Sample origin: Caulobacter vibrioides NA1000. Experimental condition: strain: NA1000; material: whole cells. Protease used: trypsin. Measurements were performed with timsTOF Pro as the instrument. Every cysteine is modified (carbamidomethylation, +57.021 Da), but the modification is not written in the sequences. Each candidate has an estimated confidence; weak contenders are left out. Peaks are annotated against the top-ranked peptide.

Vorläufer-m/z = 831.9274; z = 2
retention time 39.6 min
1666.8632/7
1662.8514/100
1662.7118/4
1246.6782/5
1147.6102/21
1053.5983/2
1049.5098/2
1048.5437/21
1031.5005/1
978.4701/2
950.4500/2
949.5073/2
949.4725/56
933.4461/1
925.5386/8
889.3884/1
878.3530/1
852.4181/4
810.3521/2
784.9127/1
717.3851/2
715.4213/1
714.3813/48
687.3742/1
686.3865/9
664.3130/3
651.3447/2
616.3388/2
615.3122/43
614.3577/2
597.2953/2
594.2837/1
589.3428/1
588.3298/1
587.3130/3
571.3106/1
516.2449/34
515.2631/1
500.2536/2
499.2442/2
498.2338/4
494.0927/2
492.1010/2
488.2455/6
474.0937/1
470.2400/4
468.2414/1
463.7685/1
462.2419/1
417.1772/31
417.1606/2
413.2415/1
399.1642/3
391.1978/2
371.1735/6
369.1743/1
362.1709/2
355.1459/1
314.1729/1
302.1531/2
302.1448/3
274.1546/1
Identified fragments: 651.3447 y5, 852.4181 y7 +SN, 949.4725 y8 +P, 1048.5437 y9 +V, 1147.6102 y10 +V, 1246.6782 y11 +V, 302.1531 b3 +PGF, 417.1772 b4 +D, 516.2449 b5 +V, 615.3122 b6 +V, 714.3813 b7 +V, 399.1642 b4-H2O, 498.2338 b5-H2O, 274.1546 a3, 686.3865 a7, 1662.8514 precursor, 314.1729 internal DVV, 362.1709 internal FDV, 413.2415 internal DVVV
Plausible peptides:
1. PGFDVVVPSNEFVTR: confident
Calculated monoisotopic mass: 1661.8413 Da | Mass error: -0.6 ppm | Intensity explained: 80% | Cleavages seen: 7 of 14 | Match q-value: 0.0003 | Protein's organism: Caulobacter vibrioides